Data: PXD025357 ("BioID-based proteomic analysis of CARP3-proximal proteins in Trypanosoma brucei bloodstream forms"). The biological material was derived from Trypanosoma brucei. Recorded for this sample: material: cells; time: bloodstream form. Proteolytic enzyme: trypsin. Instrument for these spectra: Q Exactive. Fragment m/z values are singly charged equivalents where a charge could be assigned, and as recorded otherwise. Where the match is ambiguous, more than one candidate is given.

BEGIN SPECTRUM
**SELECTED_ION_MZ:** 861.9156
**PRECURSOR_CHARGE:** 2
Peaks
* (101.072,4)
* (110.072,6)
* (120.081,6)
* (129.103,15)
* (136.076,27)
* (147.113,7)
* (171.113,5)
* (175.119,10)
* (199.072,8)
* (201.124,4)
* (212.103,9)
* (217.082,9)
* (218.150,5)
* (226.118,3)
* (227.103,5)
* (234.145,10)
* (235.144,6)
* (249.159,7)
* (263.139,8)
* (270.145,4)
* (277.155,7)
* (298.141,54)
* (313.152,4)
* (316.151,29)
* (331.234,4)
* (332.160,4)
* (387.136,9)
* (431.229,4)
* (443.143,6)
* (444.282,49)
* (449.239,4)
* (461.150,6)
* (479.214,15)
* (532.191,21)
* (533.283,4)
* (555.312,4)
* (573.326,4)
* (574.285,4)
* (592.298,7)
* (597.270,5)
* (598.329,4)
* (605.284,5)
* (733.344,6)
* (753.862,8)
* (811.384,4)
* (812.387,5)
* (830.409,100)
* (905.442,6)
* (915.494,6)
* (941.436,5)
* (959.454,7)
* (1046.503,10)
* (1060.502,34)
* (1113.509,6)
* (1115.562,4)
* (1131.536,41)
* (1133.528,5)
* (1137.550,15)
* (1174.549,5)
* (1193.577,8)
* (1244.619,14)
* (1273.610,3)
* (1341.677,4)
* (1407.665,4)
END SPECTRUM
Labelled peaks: 830.41 y7, 298.14 b3-H2O, 444.28 y4, 1131.54 y10, 1060.50 y9, 316.15 b3, 136.08 immonium Y, 479.21 b4, 129.10 y1-H2O, 1244.62 y11, 234.15 y2, 387.14 int EPC[+57.0215], 217.08 b2, 199.07 b2-H2O, 263.14 int VY, 959.45 y8, 592.30 b5, 249.16 int YL-CO, 147.11 y1, 277.16 int YL, 235.14 int VY-CO, 227.10 int EP, 597.27 int PC[+57.0215]EPL, 941.44 y8-H2O, 201.12 int TV, 449.24 int YLAT, 574.29 b5-H2O, 573.33 y5, 555.31 y5-H2O
Suggested sequence: DTVYLATEPC[+57.0215]EPLSK
Estimated probability: 0.99
Formula: C75H119N17O27S | Monoisotopic mass: 1721.8182 Da | Precursor error: -0.9 ppm | Share of listed intensity explained: 70% | Cleavages seen: 11 of 14 | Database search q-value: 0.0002 | Protein: Protein kinase domain-containing protein (Tb10.70.6740, Q38CA8)